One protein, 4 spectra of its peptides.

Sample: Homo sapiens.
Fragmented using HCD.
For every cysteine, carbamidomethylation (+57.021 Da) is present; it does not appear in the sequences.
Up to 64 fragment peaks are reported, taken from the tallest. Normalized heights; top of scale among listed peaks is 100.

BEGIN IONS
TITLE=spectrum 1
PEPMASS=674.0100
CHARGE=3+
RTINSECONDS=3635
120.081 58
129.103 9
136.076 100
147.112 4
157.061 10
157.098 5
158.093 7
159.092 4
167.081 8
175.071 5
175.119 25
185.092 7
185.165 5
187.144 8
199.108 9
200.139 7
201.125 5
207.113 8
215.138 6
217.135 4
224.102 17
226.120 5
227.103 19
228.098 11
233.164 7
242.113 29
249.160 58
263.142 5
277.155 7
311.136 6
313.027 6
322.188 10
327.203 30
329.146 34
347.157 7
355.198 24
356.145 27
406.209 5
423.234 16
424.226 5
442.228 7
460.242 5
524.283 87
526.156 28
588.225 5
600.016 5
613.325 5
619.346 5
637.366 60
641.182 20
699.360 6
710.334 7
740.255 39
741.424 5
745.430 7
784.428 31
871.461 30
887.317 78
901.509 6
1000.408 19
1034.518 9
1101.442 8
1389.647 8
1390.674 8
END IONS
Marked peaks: 120.081 (immonium F), 136.076 (immonium Y), 157.098 (int. PS-CO), 158.093 (y1-NH3), 167.081 (int. PS-H2O), 175.119 (y1), 185.092 (int. PS), 187.144 (int. LT-CO), 199.108 (int. PE-CO), 215.138 (int. LT), 224.102 (int. PSG-H2O), 227.103 (int. PE), 242.113 (int. PSG), 249.160 (a2), 277.155 (b2), 322.188 (y2), 355.198 (int. PSGL), 356.145 (int. PEE), 406.209 (y3-NH3), 423.234 (y3), 524.283 (y4), 613.325 (b6-H2O), 619.346 (y5-H2O), 637.366 (y5), 784.428 (y6), 871.461 (y7), 1034.518 (y8), 1389.647 (y11)
Proposed peptide: LYPSGLPEEYSFLTTFR - 0.99

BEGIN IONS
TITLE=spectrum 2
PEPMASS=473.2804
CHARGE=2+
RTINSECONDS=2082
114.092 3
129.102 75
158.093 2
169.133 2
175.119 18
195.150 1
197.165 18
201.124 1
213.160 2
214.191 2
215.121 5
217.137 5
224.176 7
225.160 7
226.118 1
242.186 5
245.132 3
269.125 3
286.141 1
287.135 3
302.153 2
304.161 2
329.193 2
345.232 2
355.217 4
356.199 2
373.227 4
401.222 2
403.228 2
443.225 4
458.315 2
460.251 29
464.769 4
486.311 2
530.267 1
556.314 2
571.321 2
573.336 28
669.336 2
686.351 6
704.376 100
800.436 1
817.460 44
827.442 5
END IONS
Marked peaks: 158.093 (y1-NH3), 175.119 (y1), 214.191 (a2), 217.137 (int. IM-CO), 224.176 (b2-H2O), 225.160 (b2-NH3), 242.186 (b2), 245.132 (int. IM), 286.141 (int. GVE), 287.135 (y2-NH3), 302.153 (int. MIG), 304.161 (y2), 345.232 (a3), 355.217 (b3-H2O), 356.199 (b3-NH3), 373.227 (b3), 401.222 (int. MIGV), 403.228 (y3), 443.225 (y4-NH3), 458.315 (a4), 460.251 (y4), 464.769 (precursor-NH3 2+), 486.311 (b4), 556.314 (y5-NH3), 573.336 (y5), 704.376 (y6), 800.436 (y7-NH3), 817.460 (y7)
Proposed peptide: KIMIGVER - 0.99

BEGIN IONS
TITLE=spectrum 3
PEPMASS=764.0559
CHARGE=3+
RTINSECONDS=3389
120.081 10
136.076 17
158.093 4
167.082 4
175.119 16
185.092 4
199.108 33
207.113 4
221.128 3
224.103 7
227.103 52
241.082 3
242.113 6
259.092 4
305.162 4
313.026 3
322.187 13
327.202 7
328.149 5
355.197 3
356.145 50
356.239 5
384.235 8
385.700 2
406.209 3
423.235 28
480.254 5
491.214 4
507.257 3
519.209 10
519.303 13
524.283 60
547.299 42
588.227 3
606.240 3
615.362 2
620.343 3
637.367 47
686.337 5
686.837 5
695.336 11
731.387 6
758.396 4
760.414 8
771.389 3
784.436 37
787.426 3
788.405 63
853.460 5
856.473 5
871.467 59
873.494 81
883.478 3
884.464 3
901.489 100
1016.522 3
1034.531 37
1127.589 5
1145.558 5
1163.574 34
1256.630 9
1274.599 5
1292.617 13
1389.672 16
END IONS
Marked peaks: 120.081 (immonium F), 136.076 (immonium Y), 158.093 (y1-NH3), 167.082 (int. PS-H2O), 175.119 (y1), 185.092 (int. PS), 199.108 (int. PE-CO), 224.103 (int. PSG-H2O), 227.103 (int. PE), 241.082 (int. EE-H2O), 242.113 (int. PSG), 259.092 (int. EE), 305.162 (y2-NH3), 322.187 (y2), 355.197 (int. PSGL), 356.145 (int. PEE), 356.239 (a3), 384.235 (b3), 385.700 (b7-H2O 2+), 406.209 (y3-NH3), 423.235 (y3), 507.257 (y4-NH3), 519.209 (int. PEEY), 519.303 (a4), 524.283 (y4), 547.299 (b4), 606.240 (int. PEEYS), 620.343 (y5-NH3), 637.367 (y5), 686.337 (y11-H2O 2+), 686.837 (y11-H2O 2+ M+1), 695.336 (y11 2+), 731.387 (b6), 760.414 (a7), 784.436 (y6), 788.405 (b7), 853.460 (y7-H2O), 871.467 (y7), 873.494 (a8), 883.478 (b8-H2O), 884.464 (b8-NH3), 901.489 (b8), 1016.522 (y8-H2O), 1034.531 (y8), 1127.589 (b10), 1145.558 (y9-H2O), 1163.574 (y9), 1256.630 (b11), 1274.599 (y10-H2O), 1292.617 (y10), 1389.672 (y11)
Proposed peptide: RNLYPSGLPEEYSFLTTFR - 0.99

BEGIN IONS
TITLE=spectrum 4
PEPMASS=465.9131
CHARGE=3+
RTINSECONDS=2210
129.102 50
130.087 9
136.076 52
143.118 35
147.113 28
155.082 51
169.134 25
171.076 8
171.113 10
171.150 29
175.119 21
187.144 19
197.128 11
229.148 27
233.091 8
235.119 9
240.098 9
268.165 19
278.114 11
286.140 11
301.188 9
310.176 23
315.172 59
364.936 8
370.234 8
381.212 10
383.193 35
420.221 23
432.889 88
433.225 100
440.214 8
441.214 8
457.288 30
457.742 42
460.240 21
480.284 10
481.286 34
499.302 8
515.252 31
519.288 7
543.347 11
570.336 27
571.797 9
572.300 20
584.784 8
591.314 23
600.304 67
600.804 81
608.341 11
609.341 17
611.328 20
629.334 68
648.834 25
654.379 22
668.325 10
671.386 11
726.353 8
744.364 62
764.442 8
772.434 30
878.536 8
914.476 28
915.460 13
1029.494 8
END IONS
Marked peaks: 129.102 (y1-H2O), 130.087 (y1-NH3), 147.113 (y1), 169.134 (a2), 197.128 (b2), 229.148 (y4 2+), 268.165 (int. PGI), 286.140 (int. GID), 301.188 (y3), 315.172 (y6 2+), 383.193 (int. PGID), 420.221 (y8-H2O 2+), 432.889 (y13 3+), 433.225 (y13 3+ M+1), 440.214 (int. PGIDG), 457.288 (y4), 457.742 (y9 2+), 460.240 (precursor-NH3 3+), 515.252 (y10 2+), 571.797 (y11 2+), 600.304 (y12 2+), 600.804 (y12 2+ M+1), 611.328 (y6-H2O), 629.334 (y6), 648.834 (y13 2+), 726.353 (y7-H2O), 744.364 (y7), 914.476 (y9), 1029.494 (y10)
Proposed peptide: VPGIDGIDGDRGPK - 0.99

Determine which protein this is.
Collagen alpha-1(IX) chain (COL9A1, P20849).

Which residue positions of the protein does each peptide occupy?
RNLYPSGLPEEYSFLTTFR (100-118), LYPSGLPEEYSFLTTFR (102-118), KIMIGVER (182-189), VPGIDGIDGDRGPK (285-298).

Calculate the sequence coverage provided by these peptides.
4% of the sequence (41 out of 921 residues).